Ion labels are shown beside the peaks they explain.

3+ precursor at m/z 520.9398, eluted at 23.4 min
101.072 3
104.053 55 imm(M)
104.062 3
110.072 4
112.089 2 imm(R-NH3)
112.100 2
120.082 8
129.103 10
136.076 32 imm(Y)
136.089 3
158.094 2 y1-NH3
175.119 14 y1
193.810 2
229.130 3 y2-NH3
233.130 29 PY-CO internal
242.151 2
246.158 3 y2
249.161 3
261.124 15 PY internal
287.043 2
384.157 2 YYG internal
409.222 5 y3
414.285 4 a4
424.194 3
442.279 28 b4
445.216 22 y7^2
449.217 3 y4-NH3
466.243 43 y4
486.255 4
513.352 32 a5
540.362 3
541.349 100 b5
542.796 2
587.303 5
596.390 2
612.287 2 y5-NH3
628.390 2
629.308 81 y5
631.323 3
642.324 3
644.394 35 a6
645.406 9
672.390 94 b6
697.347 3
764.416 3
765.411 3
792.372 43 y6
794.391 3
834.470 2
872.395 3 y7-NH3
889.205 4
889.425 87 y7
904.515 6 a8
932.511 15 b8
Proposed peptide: RITAVMPYYGYAR, probability 99%
Modified residues: none; Chemical formula: C72H109N19O18S; Calculated monoisotopic mass: 1559.7919 Da; Mass error: +3.6 ppm; Matched intensity: 89%; Cleavages seen: 9 of 12; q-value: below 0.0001; Protein match: Ribose-phosphate pyrophosphokinase (prs, A0A8S0WE65); Species: Acididesulfobacillus acetoxydans

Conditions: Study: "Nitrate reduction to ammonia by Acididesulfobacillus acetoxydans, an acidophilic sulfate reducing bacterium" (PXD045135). The sample derives from Acididesulfobacillus acetoxydans. Sample conditions: strain: DSM 29876; material: cells; medium: anoxic basal medium with glycerol and yeast extract; time: mid-exponential phase; treatment: nitrate as electron acceptor (20 mM nitrate). Digestion protease: trypsin. Acquisition: HCD on Orbitrap Exploris 480.